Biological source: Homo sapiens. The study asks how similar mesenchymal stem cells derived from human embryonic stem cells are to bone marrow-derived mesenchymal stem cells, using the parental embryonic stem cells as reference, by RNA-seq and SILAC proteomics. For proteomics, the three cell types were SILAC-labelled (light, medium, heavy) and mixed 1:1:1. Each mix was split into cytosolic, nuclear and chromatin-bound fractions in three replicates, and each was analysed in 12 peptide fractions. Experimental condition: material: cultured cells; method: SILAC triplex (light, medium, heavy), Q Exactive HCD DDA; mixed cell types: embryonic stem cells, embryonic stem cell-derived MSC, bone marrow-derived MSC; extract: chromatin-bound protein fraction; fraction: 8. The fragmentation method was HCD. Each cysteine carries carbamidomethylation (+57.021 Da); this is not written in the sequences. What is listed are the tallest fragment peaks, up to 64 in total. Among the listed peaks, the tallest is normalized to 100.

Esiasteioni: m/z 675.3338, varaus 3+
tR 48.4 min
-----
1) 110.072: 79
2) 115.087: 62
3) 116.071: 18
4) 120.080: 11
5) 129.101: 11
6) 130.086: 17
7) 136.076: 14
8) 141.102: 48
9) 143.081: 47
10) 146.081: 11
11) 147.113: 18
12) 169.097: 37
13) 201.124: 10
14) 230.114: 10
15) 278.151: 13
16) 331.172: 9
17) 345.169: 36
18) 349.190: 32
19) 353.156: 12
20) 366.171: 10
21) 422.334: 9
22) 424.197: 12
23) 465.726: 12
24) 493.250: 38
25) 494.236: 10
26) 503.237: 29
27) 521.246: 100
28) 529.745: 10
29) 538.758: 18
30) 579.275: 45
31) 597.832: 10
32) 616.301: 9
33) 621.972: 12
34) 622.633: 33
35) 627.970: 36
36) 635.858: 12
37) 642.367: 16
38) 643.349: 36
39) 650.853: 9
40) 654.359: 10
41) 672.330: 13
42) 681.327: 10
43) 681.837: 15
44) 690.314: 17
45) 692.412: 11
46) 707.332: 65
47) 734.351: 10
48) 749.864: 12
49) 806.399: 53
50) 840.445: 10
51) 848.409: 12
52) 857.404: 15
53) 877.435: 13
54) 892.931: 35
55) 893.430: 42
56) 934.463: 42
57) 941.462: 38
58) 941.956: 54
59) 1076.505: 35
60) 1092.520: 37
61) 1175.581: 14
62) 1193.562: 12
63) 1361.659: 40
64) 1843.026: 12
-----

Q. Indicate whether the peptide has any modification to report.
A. The answer is no.

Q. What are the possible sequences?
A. AAPASQHPATGTGAVQTEAMK (almost certain)

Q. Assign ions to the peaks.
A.
y1+: 147.113
y2+: 278.151
y3+: 349.190
y5+: 579.275
y6+: 707.332
y7+: 806.399
y8+: 877.435
y9+: 934.463
y11+: 1092.520
y12+: 1193.562
y14+: 1361.659
y14++: 681.327
y15++: 749.864
y17++: 857.404
y18++: 892.931
y19++: 941.462
y19+++: 627.970
b2+: 143.081
y1-H2O+: 129.101
y1-NH3+: 130.086
y6-NH3+: 690.314
y6-H2O++: 345.169
y12-H2O+: 1175.581
y14-H2O++: 672.330
y17-H2O++: 848.409
a2+: 115.087
AP-CO internal: 141.102
AP internal: 169.097
SQH internal: 353.156
PASQH internal: 521.246
immonium H: 110.072
y18++ 13C: 893.430
y19++ 13C: 941.956